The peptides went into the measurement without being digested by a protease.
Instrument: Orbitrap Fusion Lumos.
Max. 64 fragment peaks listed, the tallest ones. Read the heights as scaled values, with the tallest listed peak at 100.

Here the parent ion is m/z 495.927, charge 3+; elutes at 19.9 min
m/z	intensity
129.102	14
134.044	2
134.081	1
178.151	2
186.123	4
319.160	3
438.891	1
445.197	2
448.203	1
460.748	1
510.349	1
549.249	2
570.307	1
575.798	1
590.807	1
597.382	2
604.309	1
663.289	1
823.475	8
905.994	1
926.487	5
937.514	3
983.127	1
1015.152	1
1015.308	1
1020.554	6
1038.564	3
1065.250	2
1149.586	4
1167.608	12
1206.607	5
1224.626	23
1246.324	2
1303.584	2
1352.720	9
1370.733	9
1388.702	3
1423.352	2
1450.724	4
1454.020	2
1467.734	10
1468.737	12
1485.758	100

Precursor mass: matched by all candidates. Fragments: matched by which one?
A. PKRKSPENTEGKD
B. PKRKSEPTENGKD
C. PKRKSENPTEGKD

The answer is PKRKSPENTEGKD, option A.

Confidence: high, 99%
Peak annotations: 134.044 y1; 319.160 y3; 448.203 y4; 549.249 y5; 663.289 y6; 445.197 y8++; 1388.702 y12; 510.349 b4; 597.382 b5; 823.475 b7; 937.514 b8; 1038.564 b9; 1167.608 b10; 1224.626 b11; 1352.720 b12; 460.748 b8-NH3++; 1020.554 b9-H2O; 1149.586 b10-H2O; 575.798 b10-NH3++; 1206.607 b11-H2O; 604.309 b11-NH3++; 1485.758 parent